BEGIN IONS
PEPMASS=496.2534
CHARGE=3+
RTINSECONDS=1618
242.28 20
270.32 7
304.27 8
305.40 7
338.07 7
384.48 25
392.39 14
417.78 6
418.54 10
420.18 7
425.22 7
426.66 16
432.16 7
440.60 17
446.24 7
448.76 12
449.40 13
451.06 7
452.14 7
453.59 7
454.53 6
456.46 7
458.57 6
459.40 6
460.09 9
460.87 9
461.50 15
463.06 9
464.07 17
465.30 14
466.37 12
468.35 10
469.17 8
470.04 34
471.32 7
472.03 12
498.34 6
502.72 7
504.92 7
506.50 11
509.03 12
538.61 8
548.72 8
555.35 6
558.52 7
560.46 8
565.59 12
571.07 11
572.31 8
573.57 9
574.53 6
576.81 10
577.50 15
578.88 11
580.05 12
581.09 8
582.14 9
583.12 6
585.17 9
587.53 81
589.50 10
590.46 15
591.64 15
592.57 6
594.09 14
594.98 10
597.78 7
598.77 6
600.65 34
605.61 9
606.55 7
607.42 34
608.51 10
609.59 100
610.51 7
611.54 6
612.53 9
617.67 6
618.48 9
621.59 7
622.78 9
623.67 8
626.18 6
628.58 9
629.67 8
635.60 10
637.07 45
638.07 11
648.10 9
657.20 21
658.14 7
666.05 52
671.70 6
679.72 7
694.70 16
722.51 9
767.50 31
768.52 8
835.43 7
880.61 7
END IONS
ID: [+57.0215]-VISHASDLQSSASK [0.25]; VISH[+57.0215]ASDLQSSASK [0.20]; VISHASD[+57.0215]LQSSASK [0.10]
These differ only in where the modification sits.
Assignments (first sequence): a2 (242.28), b2 (270.32), b7^2+ (384.48), y4 (392.39), y8^2+ (418.54), y6 (607.42), y6 M+1 (608.51), y12^2+ (609.59), y13^2+ (666.05), b7 (767.50), b7 M+1 (768.52), y8 (835.43), b8 (880.61)

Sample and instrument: The biological source of the sample is Drosophila melanogaster. Conditions of this sample: material: brain (adult neurons); genotype: elavGS-driven polyPR (90-100 repeats) with GSTAP tag; treatment: bait: polyPR; extract: tandem affinity purification (GSTAP). The digest was prepared with trypsin. Fragmentation was carried out by CID, with LTQ Orbitrap Velos as the instrument. Fragment masses are of low resolution, good to about 0.5 m/z.